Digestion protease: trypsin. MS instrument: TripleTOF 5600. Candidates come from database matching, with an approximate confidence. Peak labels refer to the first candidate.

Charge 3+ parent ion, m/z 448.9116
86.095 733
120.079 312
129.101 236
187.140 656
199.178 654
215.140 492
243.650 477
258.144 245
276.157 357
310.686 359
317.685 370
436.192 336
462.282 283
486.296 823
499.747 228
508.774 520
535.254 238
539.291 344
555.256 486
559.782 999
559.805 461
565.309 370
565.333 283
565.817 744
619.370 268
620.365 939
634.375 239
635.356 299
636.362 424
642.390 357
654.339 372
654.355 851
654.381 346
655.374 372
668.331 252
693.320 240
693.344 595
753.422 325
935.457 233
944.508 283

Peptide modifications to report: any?
Yes. Modification list: carbamidomethylation on C11.

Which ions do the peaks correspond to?
  276.157 y2
  436.192 y3
  535.254 y4
  693.320 y6
  935.457 y8
  539.291 b6
  258.144 y2-H2O
  86.095 immonium L/I

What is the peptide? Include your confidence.
GLAPAEISAVC[Carbamidomethyl]EK, probability 90%

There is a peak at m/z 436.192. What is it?
The peak at m/z 436.192 is the ion y3, which here means the last 3 residues (CEK), charge 1+.

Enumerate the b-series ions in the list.
b6.

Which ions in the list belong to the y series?
y2, y3, y4, y6 and y8.

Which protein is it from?
Stimulator of interferon genes protein (STING1, Q86WV6), residues 138 to 150.